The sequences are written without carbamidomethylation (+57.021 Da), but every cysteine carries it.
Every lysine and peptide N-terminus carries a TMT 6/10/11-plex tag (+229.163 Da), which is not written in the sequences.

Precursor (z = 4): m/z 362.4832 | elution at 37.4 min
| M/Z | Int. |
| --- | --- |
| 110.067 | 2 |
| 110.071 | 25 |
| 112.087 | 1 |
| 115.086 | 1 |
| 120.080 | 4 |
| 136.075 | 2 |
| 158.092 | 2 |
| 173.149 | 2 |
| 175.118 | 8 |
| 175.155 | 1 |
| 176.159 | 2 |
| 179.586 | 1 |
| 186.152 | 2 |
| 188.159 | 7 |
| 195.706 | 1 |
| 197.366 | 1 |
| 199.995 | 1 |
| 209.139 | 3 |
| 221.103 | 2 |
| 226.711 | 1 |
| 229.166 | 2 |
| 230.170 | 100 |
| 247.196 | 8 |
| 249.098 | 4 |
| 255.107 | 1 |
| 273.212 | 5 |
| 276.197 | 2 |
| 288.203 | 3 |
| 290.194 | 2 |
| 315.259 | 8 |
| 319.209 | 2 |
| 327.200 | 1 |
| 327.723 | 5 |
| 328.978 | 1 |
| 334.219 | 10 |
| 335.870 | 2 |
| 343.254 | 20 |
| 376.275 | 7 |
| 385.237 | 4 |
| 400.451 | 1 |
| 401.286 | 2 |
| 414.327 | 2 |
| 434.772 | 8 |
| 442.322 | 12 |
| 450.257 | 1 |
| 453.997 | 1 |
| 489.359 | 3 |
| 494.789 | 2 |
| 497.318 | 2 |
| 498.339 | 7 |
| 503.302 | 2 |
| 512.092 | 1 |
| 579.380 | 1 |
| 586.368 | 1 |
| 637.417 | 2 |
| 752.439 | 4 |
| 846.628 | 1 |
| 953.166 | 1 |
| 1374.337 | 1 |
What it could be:
1. LVHVDRPILR (very strong)
Modifications: only the fixed ones | Elemental formula: C63[13C]4H116N19[15N]O15 | Monoisotopic mass: 1445.9034 Da | Backbone bonds with an ion: 9 of 9 | Protein match: Aspartyl aminopeptidase (DNPEP, A0ABI7XXC0) | Location: 172-181 | Species: Felis catus | Neutral mass: 1445.904 Da | Residues whose order the peaks leave open: none
Marked peaks: y1 175.118, y2 288.203, y3 401.286, y4 498.339, y5^2 327.723, y6^2 385.237, y7^2 434.772, y8^2 503.302, y8^3 335.870, b1 343.254, b2 442.322, b3 579.380, b3^2 290.194, y1-17 158.092, y5-17 637.417, y5-17^2 319.209, y6-17 752.439, y8-17^2 494.789, a1 315.259, a2 414.327, imm(H) 110.071, imm(R-17) 112.087, cleaved tag 230.170

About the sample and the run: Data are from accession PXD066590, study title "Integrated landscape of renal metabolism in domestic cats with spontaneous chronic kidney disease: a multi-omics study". Source organism: Felis catus. The study profiles metabolic reprogramming in the kidneys of domestic cats with spontaneous chronic kidney disease, comparing healthy controls, early-stage (IRIS 1/2) and late-stage (IRIS 3/4) CKD. Renal cortex and medulla proteomes were measured with TMT 6-plex multiplexing, with pooled reference channels in every set, alongside serum metabolomics and tissue RNA-seq. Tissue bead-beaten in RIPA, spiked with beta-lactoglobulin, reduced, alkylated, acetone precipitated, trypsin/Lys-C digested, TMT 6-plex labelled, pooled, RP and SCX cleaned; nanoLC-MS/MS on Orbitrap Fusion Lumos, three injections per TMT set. Experimental condition: material: kidney cortex. Digest: trypsin. The data come from Orbitrap Fusion Lumos.